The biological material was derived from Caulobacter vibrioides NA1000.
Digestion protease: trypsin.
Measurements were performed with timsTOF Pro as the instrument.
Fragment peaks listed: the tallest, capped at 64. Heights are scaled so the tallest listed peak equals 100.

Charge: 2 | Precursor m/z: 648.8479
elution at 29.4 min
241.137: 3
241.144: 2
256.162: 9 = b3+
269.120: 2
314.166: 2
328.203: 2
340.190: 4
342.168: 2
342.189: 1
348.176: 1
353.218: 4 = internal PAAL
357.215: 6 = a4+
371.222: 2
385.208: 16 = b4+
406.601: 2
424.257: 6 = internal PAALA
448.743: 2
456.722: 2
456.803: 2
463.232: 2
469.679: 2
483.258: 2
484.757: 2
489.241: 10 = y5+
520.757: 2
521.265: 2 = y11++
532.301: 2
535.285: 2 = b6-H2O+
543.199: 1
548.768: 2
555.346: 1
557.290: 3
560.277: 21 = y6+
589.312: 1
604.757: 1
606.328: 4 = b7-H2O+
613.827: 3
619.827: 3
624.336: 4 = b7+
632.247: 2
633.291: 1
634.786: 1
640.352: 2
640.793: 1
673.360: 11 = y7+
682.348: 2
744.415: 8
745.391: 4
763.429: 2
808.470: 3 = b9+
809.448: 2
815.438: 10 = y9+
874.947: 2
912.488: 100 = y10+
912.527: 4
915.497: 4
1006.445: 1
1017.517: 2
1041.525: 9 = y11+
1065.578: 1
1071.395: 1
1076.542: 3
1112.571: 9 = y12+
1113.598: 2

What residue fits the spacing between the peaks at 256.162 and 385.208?
The peaks are 129.046 apart, matching glutamate (E) with residue mass 129.043.

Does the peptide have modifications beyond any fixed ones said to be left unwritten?
No, none to report.

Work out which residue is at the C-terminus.
Arginine (R).

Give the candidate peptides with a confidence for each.
ALAEPAALAAADGR [firm]

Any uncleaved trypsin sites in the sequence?
Count: 0.

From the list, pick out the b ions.
b3, b4, b7 and b9.

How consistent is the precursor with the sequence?
Against the calculated m/z of 648.8490, the error is -1.6 ppm.

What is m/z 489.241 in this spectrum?
That peak, m/z 489.241, is y5+: the last 5 residues (AADGR), charge 1+.